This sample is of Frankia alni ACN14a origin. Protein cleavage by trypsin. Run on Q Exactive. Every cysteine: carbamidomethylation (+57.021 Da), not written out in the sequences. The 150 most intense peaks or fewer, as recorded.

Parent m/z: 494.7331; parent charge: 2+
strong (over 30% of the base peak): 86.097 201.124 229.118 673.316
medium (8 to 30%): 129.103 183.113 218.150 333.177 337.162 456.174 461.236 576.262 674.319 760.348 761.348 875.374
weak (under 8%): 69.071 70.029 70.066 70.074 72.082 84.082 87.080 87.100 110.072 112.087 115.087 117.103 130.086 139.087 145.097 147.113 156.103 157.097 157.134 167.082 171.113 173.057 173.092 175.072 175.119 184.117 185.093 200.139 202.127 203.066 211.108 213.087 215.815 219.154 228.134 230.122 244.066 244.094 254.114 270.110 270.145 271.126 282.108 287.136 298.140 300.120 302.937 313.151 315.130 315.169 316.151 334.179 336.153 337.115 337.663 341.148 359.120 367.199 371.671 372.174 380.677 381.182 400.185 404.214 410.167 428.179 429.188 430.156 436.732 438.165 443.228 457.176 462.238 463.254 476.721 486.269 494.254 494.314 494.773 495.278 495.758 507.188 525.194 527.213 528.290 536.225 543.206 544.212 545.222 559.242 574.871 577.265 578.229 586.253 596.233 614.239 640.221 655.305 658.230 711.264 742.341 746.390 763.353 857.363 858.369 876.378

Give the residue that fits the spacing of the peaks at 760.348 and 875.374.
The gap is 115.026, which matches aspartate (D), residue mass 115.027.

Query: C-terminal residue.
Lysine, K.

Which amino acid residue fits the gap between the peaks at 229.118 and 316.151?
For a gap of 87.033, the match is serine (S), with residue mass 87.032.

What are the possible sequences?
IDSPDGADAK, very high, 99%

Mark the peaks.
imm P at 70.066, imm K-NH3 at 84.082, imm L/I at 86.097, imm L/I M+1 at 87.100, y1-H2O at 129.103, y1-NH3 at 130.086, y1 at 147.113, int SP-CO at 157.097, int SP-H2O at 167.082, int DG at 173.057, int DS-CO at 175.072, int SP at 185.093, y2-H2O at 200.139, a2 at 201.124, a2 M+1 at 202.127, int DS at 203.066, b2-H2O at 211.108, int PD at 213.087, y2 at 218.150, y2 M+1 at 219.154, b2 at 229.118, b2 M+1 at 230.122, int DGA at 244.094, int PDG at 270.110, int DSP-H2O at 282.108, b3-H2O at 298.140, int DSP at 300.120, int GADA at 315.130, y3-H2O at 315.169, b3 at 316.151, y3 at 333.177, y3 M+1 at 334.179, y7 2+ at 337.162, y7 2+ M+1 at 337.663, int PDGA at 341.148, int DGAD at 359.120, y8-H2O 2+ at 371.671, y8-H2O 2+ M+1 at 372.174, y8 2+ at 380.677, y8 2+ M+1 at 381.182, y4 at 404.214, y5-H2O at 443.228, int PDGAD at 456.174, int PDGAD M+1 at 457.176, y5 at 461.236, y5 M+1 at 462.238, int PDGADA at 527.213, y6-NH3 at 559.242, y6 at 576.262, y6 M+1 at 577.265, y7-H2O at 655.305, y7 at 673.316, y7 M+1 at 674.319, y8-H2O at 742.341, y8 at 760.348, y8 M+1 at 761.348, y9-H2O at 857.363, y9-H2O M+1 at 858.369, y9 at 875.374, y9 M+1 at 876.378

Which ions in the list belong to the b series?
b2 and b3.

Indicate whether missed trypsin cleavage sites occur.
Missed cleavages: none.

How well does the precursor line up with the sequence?
Calculated m/z 494.7327 implies an error of +0.8 ppm.